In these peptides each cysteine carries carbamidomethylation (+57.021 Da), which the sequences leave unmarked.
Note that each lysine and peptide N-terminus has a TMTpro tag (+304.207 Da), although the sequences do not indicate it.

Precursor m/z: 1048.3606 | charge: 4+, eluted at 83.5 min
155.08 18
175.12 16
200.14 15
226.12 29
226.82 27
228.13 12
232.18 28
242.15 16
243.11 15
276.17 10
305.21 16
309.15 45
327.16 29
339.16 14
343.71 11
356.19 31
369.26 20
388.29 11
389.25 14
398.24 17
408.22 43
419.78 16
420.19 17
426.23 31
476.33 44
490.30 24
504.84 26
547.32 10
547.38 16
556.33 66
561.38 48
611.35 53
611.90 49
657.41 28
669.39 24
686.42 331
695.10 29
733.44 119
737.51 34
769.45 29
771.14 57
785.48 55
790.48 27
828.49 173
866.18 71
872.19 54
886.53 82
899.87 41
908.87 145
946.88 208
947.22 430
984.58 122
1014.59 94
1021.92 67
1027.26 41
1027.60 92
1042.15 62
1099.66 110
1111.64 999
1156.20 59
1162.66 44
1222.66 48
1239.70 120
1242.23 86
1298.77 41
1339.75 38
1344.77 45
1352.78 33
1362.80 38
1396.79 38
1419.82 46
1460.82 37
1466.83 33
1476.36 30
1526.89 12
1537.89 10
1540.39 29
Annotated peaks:
155.08 int. PG
175.12 y1
200.14 int. NL-CO
226.12 int. QP
228.13 int. NL
242.15 int. LQ
243.11 int. QN
276.17 y2
305.21 tag ion
327.16 int. PGAT
343.71 y6++
356.19 int. LQN
369.26 b1++
389.25 y3
419.78 b2++
426.23 int. PGATV
476.33 b3++
490.30 y4
504.84 b4++
547.32 y11-H2O++
556.33 y11++
561.38 b5++
611.35 y12-H2O++
611.90 b6++
657.41 b10+++
669.39 y6-NH3
686.42 y6
695.10 b11+++
733.44 b12+++
737.51 b1
769.45 b9++
771.14 b13+++
785.48 y7
828.49 b15+++
866.18 b16+++
886.53 y8
908.87 b17+++
946.88 b18+++
947.22 b18+++ 13C
984.58 b19+++
1014.59 y10
1027.26 b20+++
1027.60 b20+++ 13C
1042.15 b11++
1099.66 b12++
1111.64 y11
1156.20 b13++
1239.70 y12
1242.23 b15++
1298.77 b16++
1352.78 y13
1362.80 b17++
1419.82 b18++
1466.83 y14
1476.36 b19++
1537.89 b9
1540.39 b20++
Candidates, best first:
- KTLGLTGEEKIDIGDLQNLQPGATVPVTLTR - 99%
Mods: only the fixed ones; Calculated mass: 4189.4144 Da; Matched intensity: 87%; Measured neutral mass: 4189.413 Da

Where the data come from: For digestion, trypsin was used. Measured on Orbitrap Fusion Lumos.